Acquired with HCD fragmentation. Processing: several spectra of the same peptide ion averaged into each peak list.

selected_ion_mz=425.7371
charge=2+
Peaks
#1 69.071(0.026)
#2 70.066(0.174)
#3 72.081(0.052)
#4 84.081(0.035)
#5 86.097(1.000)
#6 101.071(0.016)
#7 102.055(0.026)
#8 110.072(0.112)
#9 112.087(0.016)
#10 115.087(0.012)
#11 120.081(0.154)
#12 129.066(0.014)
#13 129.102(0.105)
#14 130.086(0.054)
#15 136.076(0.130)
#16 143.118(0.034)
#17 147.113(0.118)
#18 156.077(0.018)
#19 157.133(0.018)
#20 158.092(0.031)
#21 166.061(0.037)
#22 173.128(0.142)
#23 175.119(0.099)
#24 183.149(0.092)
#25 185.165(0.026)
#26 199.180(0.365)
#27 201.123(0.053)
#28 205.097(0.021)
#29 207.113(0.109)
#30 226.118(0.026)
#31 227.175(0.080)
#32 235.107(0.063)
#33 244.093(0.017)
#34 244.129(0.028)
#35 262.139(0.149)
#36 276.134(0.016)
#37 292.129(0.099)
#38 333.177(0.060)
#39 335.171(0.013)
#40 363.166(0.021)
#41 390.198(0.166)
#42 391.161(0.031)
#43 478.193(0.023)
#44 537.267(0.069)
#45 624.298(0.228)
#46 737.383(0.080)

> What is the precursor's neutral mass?
Multiplying (m/z − 1.00728) by 2 gives a neutral mass of 849.460 Da.

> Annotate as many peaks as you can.
mz,ion
84.081,immonium K-NH3
86.097,immonium L/I
101.071,GA-CO internal
120.081,immonium F
129.066,GA internal
129.102,y1-H2O+
130.086,y1-NH3+
147.113,y1+
173.128,LS-CO internal
199.180,a2+
201.123,LS internal
205.097,FG internal
207.113,SF-CO internal
227.175,b2+
235.107,SF internal
244.093,GAD internal
244.129,y2-H2O+
262.139,y2+
276.134,FGA internal
292.129,SFG internal
333.177,y3+
363.166,SFGA internal
390.198,y4+
391.161,FGAD internal
537.267,y5+
624.298,y6+
737.383,y7+

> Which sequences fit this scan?
ILSFGADK (99%)

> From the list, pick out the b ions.
b2.

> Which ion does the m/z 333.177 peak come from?
m/z 333.177, ion y3+, the last 3 residues (ADK), charge 1+.

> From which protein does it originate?
Imidazole glycerol phosphate synthase subunit HisF (hisF, P60664), residues 92 to 99.